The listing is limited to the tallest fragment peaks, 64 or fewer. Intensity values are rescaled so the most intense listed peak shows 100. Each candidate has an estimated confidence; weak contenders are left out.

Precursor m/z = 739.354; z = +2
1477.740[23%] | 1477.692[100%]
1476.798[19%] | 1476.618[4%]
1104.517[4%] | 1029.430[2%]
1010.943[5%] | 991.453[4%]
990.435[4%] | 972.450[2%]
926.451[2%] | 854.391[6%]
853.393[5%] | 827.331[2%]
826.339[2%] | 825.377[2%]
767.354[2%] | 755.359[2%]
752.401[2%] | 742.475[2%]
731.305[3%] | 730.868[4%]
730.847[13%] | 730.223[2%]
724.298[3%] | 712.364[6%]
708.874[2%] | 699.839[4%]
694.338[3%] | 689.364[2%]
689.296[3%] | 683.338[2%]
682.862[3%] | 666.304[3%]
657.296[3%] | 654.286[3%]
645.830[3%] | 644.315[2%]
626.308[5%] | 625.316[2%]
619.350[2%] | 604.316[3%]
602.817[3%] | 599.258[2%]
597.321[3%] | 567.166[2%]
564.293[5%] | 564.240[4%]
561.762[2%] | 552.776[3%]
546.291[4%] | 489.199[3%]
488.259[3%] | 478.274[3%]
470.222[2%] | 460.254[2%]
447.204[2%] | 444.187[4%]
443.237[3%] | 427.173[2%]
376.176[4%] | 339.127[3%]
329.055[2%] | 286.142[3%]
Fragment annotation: 1477.692 p, 730.847 p-NH3²⁺, 564.293 y5, 853.393 y8, 990.435 y9, 546.291 y5-H2O, 694.338 b7-H2O, 597.321 a6, 657.296 b13-H2O²⁺, 488.259 b5, 666.304 b13²⁺, 972.450 y9-H2O, 1029.430 b10, 625.316 b6
Suggested sequence: GMSVLHSSDDKSSK (90%)
Modifications: none | Elemental formula: C59H100N18O24S | Theoretical neutral mass: 1476.6879 Da | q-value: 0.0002 | Precursor neutral mass: 1476.693 Da | Order taken from the database: G1-L5, S7-D9, K11-S13

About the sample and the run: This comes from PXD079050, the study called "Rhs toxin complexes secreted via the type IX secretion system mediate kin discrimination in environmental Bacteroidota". Taxon: Chryseobacterium nematophagum. Overnight culture supernatants were filtered and proteins precipitated with TCA, then digested with trypsin by FASP. Peptides were run by nanoLC on a C18 Aurora column coupled to a timsTOF HT in DDA-PASEF mode. Proteins were proteolysed with trypsin. Tandem mass spectra were obtained on timsTOF HT.